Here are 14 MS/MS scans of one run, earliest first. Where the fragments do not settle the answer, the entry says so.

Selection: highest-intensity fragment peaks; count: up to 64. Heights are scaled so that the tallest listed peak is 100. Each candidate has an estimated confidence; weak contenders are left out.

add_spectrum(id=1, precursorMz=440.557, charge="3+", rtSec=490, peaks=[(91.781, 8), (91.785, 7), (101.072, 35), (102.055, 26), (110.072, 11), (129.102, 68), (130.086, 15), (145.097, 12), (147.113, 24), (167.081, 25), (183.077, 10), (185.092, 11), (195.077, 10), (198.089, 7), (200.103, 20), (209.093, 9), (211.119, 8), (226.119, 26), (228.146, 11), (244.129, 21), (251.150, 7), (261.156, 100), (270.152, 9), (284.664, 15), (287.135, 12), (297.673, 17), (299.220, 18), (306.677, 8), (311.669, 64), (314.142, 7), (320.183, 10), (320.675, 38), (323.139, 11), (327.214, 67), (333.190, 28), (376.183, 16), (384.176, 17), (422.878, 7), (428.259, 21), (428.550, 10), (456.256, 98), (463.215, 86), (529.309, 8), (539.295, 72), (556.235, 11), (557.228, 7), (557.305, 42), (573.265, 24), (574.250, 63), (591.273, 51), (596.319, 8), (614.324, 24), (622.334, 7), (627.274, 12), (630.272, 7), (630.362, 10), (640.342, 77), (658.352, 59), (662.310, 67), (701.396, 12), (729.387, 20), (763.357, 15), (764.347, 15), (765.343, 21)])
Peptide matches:
#1 RAVETTAQSDNK [99%]
Peak identities:
101.072,imm. Q
102.055,imm. E
129.102,y_1-18
130.086,y_1-17
147.113,y_1
200.103,int(AQ)
211.119,b_2-17
228.146,b_2
244.129,y_2-17
261.156,y_2
270.152,b_5-18^2
287.135,y_5-18^2
299.220,a_3
320.675,b_6-18^2
327.214,b_3
376.183,y_3
428.259,a_4
456.256,b_4
463.215,y_4
529.309,a_5
539.295,b_5-18
557.305,b_5
573.265,y_5-18
574.250,y_5-17
591.273,y_5
640.342,b_6-18
658.352,b_6
662.310,y_6
701.396,a_7
729.387,b_7
763.357,y_7

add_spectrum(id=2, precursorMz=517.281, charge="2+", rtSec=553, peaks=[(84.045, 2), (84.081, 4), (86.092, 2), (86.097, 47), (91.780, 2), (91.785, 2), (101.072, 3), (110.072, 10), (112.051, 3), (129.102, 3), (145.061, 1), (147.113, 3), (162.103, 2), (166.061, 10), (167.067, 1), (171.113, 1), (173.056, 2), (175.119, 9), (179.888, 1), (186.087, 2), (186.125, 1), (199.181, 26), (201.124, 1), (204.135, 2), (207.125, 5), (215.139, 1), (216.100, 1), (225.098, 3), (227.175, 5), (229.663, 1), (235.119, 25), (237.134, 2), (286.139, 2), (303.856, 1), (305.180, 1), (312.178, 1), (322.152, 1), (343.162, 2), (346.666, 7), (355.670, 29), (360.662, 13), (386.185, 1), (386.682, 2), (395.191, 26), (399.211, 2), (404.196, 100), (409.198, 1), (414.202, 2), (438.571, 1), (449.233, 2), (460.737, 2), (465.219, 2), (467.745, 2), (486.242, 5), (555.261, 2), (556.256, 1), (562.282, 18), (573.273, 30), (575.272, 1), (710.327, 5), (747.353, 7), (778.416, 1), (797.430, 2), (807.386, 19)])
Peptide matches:
#1 LIPHSSSHR [99%]
Peak identities:
86.097,imm. L/I
110.072,imm. H
175.119,y_1
199.181,a_2
207.125,int(PH-28)
225.098,int(HS)
227.175,b_2
235.119,int(PH)
312.178,y_2
322.152,int(PHS)
346.666,y_6-18^2
355.670,y_6^2
395.191,y_7-18^2
399.211,y_3
404.196,y_7^2
460.737,y_8^2
486.242,y_4
555.261,y_5-18
573.273,y_5
710.327,y_6
807.386,y_7

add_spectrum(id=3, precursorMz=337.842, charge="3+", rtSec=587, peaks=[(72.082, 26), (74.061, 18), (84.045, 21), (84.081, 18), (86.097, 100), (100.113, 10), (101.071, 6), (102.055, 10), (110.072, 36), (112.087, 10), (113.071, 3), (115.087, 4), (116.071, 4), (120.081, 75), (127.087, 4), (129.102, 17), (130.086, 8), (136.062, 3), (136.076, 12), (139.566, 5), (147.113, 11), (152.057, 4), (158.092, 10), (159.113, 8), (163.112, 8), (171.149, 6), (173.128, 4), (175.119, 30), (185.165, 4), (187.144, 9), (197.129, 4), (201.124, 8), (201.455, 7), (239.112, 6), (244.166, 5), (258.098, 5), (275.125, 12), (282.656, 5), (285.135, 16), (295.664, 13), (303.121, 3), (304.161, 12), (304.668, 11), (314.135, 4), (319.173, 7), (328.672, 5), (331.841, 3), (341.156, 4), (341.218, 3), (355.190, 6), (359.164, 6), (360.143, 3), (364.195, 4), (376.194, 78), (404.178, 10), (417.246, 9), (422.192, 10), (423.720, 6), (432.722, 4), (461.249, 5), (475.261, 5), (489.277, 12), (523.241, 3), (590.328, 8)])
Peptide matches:
#1 FHHTIGGSR [99%]
Peak identities:
74.061,imm. T
86.097,imm. L/I
110.072,imm. H
112.087,imm. R-17
120.081,imm. F
158.092,y_1-17
175.119,y_1
239.112,int(HT)
275.125,int(HH)
285.135,b_2
295.664,y_6^2
319.173,y_3
331.841,precursor-18^3
355.190,y_7-18^2
359.164,y_4-17
364.195,y_7^2
376.194,y_4
404.178,b_3-18
422.192,b_3
423.720,y_8-18^2
432.722,y_8^2
489.277,y_5
523.241,b_4
590.328,y_6

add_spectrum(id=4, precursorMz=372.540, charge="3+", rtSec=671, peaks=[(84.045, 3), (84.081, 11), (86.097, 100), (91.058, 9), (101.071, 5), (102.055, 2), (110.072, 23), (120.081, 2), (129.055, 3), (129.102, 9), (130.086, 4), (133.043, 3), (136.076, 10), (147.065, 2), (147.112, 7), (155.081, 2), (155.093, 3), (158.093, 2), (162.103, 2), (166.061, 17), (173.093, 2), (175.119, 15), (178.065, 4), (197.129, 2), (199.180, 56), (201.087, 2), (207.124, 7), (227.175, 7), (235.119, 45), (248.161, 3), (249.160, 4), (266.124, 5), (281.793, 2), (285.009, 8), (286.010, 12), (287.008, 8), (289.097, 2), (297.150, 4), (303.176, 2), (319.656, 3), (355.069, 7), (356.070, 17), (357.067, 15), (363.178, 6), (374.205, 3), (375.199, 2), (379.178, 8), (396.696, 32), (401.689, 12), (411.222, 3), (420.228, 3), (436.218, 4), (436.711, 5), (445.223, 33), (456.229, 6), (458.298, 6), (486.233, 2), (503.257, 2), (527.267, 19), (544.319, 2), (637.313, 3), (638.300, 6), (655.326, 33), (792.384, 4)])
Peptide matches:
#1 LIPHQAGSHR [99%]
Peak identities:
84.045,imm. Q-17
86.097,imm. L/I
101.071,imm. Q
110.072,imm. H
158.093,y_1-17
175.119,y_1
199.180,a_2
207.124,int(PH-28)
227.175,b_2
235.119,int(PH)
266.124,int(HQ)
297.150,y_8^3
319.656,y_6-17^2
363.178,int(PHQ)
396.696,y_7^2
436.218,y_8-18^2
436.711,y_8-17^2
445.223,y_8^2
456.229,y_4
527.267,y_5
637.313,y_6-18
638.300,y_6-17
655.326,y_6
792.384,y_7

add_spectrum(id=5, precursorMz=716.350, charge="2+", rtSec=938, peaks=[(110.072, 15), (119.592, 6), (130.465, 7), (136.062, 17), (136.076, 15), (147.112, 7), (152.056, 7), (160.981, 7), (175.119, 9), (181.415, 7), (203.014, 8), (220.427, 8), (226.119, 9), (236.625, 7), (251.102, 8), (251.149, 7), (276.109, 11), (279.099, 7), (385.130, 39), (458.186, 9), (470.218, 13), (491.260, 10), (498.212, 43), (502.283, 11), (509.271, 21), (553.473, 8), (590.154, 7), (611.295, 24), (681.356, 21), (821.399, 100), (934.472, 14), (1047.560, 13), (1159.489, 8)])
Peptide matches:
#1 SC(cam)HLIPHSTSHR [90%]
Peak identities:
110.072,imm. H
175.119,y_1
251.149,int(HL)
385.130,b_3
470.218,a_4
498.212,b_4
611.295,b_5
821.399,y_7
934.472,y_8
1047.560,y_9

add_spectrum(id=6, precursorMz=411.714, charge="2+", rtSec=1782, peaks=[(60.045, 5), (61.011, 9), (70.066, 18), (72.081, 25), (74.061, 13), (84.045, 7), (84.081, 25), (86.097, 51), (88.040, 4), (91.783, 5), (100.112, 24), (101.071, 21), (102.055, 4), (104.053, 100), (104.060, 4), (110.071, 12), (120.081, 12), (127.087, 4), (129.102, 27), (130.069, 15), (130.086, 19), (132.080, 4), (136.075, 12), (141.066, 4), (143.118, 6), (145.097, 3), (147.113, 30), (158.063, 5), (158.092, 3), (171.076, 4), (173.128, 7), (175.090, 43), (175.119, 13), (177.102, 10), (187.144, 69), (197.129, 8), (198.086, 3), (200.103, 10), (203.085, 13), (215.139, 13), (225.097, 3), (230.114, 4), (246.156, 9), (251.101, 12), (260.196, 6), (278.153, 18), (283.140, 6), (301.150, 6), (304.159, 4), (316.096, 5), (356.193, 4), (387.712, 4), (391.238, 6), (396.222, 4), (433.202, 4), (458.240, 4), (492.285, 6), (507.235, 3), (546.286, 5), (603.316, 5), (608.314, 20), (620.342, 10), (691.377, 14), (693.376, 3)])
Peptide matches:
#1 MAQTIMK [99%]
Peak identities:
74.061,imm. T
84.045,imm. Q-17
84.081,imm. K-17
86.097,imm. L/I
101.071,imm. Q
104.053,imm. M
129.102,y_1-18
130.086,y_1-17
147.113,y_1
175.090,a_2
203.085,b_2
278.153,y_2
283.140,int(AQT-18)
301.150,int(AQT)
391.238,y_3
492.285,y_4
603.316,y_5-17
620.342,y_5
691.377,y_6

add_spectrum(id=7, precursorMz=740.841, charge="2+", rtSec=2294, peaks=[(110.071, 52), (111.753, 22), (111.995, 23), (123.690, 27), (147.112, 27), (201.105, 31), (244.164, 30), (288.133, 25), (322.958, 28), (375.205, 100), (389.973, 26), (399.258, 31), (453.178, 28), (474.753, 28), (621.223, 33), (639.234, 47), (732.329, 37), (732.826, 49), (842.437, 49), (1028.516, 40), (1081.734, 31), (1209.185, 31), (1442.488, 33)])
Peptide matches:
#1 EDAHADPEIQPMK [90%]
Peak identities:
110.071,imm. H
147.112,y_1
375.205,y_3
453.178,b_4
621.223,b_6-18
639.234,b_6
732.329,precursor-17^2
732.826,precursor-17^2+i
842.437,y_7
1028.516,y_9

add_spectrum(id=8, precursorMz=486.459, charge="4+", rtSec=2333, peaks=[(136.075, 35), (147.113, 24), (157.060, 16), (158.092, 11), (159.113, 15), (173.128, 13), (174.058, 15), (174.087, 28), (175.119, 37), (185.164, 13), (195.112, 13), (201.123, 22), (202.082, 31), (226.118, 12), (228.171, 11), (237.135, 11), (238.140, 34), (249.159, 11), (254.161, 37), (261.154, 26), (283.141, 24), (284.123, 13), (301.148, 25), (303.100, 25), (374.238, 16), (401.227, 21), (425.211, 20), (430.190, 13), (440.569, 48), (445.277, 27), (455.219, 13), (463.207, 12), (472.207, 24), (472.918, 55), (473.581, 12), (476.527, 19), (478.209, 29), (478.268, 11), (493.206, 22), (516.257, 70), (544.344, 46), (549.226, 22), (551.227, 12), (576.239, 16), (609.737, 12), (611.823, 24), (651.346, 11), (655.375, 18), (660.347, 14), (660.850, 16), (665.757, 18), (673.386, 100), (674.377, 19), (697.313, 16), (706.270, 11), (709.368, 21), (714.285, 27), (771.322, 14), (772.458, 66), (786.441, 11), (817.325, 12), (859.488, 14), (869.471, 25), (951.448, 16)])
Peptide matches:
#1 RPFDPNDRC(cam)YEC(cam)GEK [99%]
Peak identities:
136.075,imm. Y
147.113,y_1
237.135,b_2-17
254.161,b_2
401.227,b_3
476.527,y_11^3
493.206,y_4
516.257,b_4
551.227,y_8^2
665.757,y_10^2
714.285,y_11^2
Likely also present: NSVEVALNK, 2+, precursor 487.27. Ions: b_2 202.082, y_2 261.154, b_3 301.148, y_3 374.238, b_4 430.190, y_4 445.277, y_5 544.344, y_6 673.386, y_7 772.458, y_8 859.488

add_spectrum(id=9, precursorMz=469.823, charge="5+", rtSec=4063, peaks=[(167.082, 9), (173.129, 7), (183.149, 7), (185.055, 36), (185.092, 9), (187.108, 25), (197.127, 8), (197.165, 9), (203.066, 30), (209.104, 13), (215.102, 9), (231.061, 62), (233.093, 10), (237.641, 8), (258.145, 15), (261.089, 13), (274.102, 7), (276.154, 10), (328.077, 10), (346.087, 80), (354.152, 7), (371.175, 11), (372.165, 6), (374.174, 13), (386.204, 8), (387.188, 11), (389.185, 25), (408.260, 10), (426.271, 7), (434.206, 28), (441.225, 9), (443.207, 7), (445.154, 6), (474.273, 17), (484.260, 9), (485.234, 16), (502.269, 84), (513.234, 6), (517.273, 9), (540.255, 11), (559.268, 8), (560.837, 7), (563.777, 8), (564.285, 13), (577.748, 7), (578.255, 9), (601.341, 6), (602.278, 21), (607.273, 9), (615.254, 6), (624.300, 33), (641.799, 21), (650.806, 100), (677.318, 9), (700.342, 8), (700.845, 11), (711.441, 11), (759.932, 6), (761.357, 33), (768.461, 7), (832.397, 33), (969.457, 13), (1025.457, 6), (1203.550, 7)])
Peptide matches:
#1 KMEIVDDDVPSFHAHGYQEK [99%]
Peak identities:
167.082,int(PS-18)
185.092,int(PS)
187.108,int(VD-28)
197.127,int(VP)
203.066,int(DD-28)
209.104,int(HA)
215.102,int(VD)
231.061,int(DD)
233.093,int(ME-28)
258.145,y_2-18
261.089,int(ME)
276.154,y_2
346.087,int(DDD)
371.175,b_3-18
372.165,b_3-17
374.174,int(MEI)
386.204,y_3-18
387.188,y_3-17
389.185,b_3
434.206,y_11^3
445.154,int(VDDD)
474.273,a_4
484.260,b_4-18
485.234,y_8^2
502.269,b_4
540.255,int(PSFHA)
601.341,b_5
602.278,y_10^2
607.273,y_5-17
624.300,y_5
641.799,y_11-18^2
650.806,y_11^2
677.318,int(PSFHAH)
700.342,y_12^2
700.845,y_12^2+i
761.357,y_6
832.397,y_7
969.457,y_8
1203.550,y_10

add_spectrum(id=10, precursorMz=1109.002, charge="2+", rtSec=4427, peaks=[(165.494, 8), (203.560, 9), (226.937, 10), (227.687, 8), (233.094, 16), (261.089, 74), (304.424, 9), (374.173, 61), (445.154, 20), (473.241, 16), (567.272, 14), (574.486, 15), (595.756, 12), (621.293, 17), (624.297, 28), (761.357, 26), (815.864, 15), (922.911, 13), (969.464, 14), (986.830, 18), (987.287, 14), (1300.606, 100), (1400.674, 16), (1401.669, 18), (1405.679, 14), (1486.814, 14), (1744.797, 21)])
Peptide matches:
#1 MEIVDDDVPSFHAHGYQEK [90%]
Peak identities:
233.094,a_2
261.089,b_2
374.173,b_3
445.154,int(VDDD)
473.241,b_4
567.272,y_4
624.297,y_5
761.357,y_6
1300.606,y_11

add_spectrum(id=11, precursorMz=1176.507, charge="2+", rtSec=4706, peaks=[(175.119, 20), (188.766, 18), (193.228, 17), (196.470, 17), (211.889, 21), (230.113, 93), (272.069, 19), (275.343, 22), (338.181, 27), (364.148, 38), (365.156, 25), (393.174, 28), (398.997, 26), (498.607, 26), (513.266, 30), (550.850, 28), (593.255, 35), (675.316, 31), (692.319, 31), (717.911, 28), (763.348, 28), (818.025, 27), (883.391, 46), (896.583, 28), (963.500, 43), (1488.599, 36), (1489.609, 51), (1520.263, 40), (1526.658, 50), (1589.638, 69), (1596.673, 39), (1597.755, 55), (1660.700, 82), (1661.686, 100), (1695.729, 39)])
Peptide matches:
#1 TQYEAVATSNM(ox)QETEEWYR [99%]
Peak identities:
175.119,y_1
230.113,b_2
338.181,y_2
364.148,int(YEA)
393.174,b_3
593.255,b_5
692.319,b_6
763.348,b_7
883.391,y_6
1488.599,y_11
1489.609,y_11+i
1589.638,y_12
1660.700,y_13

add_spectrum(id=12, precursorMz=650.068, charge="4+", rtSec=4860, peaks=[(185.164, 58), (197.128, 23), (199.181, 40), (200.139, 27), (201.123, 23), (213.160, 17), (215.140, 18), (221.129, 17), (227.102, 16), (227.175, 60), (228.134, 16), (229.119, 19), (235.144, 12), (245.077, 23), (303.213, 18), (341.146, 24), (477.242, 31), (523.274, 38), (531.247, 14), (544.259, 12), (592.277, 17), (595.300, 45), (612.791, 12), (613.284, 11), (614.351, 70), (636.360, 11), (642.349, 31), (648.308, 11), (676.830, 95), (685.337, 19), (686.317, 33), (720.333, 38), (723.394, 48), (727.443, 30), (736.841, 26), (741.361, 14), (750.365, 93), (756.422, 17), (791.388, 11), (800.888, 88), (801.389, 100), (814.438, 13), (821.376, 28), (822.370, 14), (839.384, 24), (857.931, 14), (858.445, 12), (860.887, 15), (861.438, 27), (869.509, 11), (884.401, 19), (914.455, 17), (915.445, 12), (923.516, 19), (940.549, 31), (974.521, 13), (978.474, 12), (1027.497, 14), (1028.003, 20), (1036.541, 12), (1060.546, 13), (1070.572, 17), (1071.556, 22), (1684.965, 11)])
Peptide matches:
#1 LVDESPENLTFYSENVDRADRK [90%]
Peak identities:
185.164,a_2
213.160,b_2
303.213,y_2
341.146,int(PEN)
544.259,b_5
595.300,y_10^2
676.830,y_11^2
685.337,y_17^3
741.361,y_12-18^2
750.365,y_12^2
800.888,y_13^2
801.389,y_13^2+i
884.401,b_8
914.455,y_15^2
1027.497,y_17^2
1028.003,y_17^2+i

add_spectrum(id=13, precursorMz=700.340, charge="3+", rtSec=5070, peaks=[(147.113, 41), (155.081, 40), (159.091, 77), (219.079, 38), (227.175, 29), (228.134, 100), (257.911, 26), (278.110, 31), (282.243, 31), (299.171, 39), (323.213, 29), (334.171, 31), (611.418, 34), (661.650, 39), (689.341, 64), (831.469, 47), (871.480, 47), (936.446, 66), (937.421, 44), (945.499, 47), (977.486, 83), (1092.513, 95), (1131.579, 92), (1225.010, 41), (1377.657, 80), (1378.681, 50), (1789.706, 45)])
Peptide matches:
#1 VQAM(ox)YIWVDGTGEGLRC(cam)K [90%]
Peak identities:
147.113,y_1
159.091,imm. W
219.079,int(AM(ox))
228.134,b_2
299.171,b_3
689.341,y_12^2
936.446,y_16^2
977.486,y_9
1092.513,y_10
1377.657,y_12

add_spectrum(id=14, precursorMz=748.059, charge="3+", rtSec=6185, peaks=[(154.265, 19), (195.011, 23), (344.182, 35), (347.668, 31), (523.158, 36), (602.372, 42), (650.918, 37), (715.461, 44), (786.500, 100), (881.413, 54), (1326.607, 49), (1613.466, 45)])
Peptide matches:
#1 ESTIHTQGC(cam)VETIAIWLRK [60%]
Peak identities:
344.182,int(ETI)
602.372,y_4
715.461,y_5
786.500,y_6

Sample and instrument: Material from Mus musculus was analysed. Frozen retinas ground in liquid nitrogen, lysed in SDC buffer, reduced with TCEP, alkylated with chloroacetamide, digested with Lys-C and trypsin, desalted on C18; label-free DDA LC-MS/MS on Q Exactive, MaxQuant/MaxLFQ quantification. Experimental condition: material: retina; genotype: Pde6b rd10 homozygous; health: retinitis pigmentosa model; time: postnatal day 38; setting: dark rearing to postnatal day 28, then cyclic light rearing for 9 days; sex: female. Digest: trypsin. Fragmentation by HCD; spectra measured on Q Exactive.